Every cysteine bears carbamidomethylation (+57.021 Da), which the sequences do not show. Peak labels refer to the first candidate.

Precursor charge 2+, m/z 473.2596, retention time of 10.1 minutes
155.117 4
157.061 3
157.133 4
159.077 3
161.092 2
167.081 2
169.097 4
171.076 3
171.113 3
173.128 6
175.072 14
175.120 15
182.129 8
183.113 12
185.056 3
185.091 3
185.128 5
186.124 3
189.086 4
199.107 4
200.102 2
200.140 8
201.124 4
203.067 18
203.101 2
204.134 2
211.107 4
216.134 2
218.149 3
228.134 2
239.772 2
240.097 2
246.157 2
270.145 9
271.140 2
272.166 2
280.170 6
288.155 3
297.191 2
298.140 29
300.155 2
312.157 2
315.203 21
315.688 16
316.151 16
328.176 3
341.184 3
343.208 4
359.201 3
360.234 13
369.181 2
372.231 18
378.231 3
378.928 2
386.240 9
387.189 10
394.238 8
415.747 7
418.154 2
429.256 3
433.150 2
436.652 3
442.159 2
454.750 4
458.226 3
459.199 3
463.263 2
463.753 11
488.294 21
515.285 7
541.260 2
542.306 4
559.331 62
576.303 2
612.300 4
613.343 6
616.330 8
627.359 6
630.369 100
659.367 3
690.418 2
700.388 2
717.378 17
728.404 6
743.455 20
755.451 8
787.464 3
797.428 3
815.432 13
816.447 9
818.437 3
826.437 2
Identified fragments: 175.120 y1; 360.234 y3; 488.294 y4; 559.331 y5; 280.170 y5++; 630.369 y6; 315.688 y6++; 743.455 y7; 372.231 y7++; 415.747 y8++; 203.067 b2; 316.151 b3; 387.189 b4; 458.226 b5; 343.208 y3-NH3; 542.306 y5-NH3; 613.343 y6-NH3; 185.056 b2-H2O; 298.140 b3-H2O; 369.181 b4-H2O; 175.072 a2; 288.155 a3; 157.133 internal-LA-CO; 173.128 internal-SL-CO; 183.113 internal-SL-H2O; 185.128 internal-LA; 186.124 internal-GK; 200.102 internal-AQ; 201.124 internal-SL; 271.140 internal-AAQ
Sequence: DSLAAQGKR, 99%
Theoretical neutral mass: 944.5039 Da; Precursor error: +0.7 ppm; Intensity explained: 61%; Backbone bonds with an ion: 7 of 8; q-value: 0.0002

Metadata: The sample was sourced from Nicotiana benthamiana. Experimental condition: material: leaf. Digestion enzyme: trypsin. How were the spectra acquired? On Q Exactive, using HCD.